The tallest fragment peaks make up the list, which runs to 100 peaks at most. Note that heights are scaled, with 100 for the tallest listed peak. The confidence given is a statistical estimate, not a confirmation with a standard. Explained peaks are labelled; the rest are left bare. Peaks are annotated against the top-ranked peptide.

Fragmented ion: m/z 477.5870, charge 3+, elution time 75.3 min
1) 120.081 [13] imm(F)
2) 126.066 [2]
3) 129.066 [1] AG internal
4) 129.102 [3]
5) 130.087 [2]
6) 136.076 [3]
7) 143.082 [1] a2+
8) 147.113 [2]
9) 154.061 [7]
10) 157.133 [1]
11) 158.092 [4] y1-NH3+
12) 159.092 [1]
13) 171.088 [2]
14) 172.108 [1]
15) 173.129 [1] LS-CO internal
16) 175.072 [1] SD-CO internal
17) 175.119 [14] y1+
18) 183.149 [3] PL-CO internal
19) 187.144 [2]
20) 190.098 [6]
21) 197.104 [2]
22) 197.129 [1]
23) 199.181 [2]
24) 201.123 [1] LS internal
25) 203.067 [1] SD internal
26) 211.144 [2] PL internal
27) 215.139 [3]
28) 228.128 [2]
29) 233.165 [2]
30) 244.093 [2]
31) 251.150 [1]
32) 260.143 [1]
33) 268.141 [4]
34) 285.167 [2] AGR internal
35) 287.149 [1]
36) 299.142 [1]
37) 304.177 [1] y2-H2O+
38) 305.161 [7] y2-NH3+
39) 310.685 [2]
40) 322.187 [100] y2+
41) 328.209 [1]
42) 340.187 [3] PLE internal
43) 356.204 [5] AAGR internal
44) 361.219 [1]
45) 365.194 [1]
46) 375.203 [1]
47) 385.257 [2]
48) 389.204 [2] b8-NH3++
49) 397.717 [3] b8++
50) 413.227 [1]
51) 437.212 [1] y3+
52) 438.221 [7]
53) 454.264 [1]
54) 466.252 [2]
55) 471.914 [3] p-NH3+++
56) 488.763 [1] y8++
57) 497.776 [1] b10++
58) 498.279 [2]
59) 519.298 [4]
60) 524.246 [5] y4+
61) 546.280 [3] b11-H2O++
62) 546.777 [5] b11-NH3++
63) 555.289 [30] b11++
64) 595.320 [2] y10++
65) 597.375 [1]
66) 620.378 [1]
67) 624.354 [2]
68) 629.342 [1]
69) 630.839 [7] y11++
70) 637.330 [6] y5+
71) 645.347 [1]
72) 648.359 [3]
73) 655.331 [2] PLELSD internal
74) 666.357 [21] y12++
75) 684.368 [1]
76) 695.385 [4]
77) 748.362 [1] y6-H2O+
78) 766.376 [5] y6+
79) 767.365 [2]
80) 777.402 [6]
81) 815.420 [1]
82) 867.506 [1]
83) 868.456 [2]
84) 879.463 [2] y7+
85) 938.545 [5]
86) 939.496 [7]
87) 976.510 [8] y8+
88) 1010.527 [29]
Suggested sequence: [Acetyl]-GAAGRPLELSDFR, probability 0.90
Chemical formula: C62H99N19O20 | Backbone bonds with an ion: 11 of 12 | From protein: Lamina-associated polypeptide 2, isoforms beta/gamma (TMPO, P42167) | Residues: 369-381 | Residues the ladder does not order: G4-R5

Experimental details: The sample was obtained from Homo sapiens. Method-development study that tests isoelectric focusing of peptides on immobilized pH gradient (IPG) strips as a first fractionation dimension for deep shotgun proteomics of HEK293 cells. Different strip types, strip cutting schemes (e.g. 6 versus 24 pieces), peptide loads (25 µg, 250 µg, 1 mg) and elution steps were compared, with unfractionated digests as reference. The sample: run type: fraction series; strain: HEK293; material: cells; dose: 250 µg peptide; fraction: 06. The proteins underwent trypsin digestion. Fragmentation | HCD.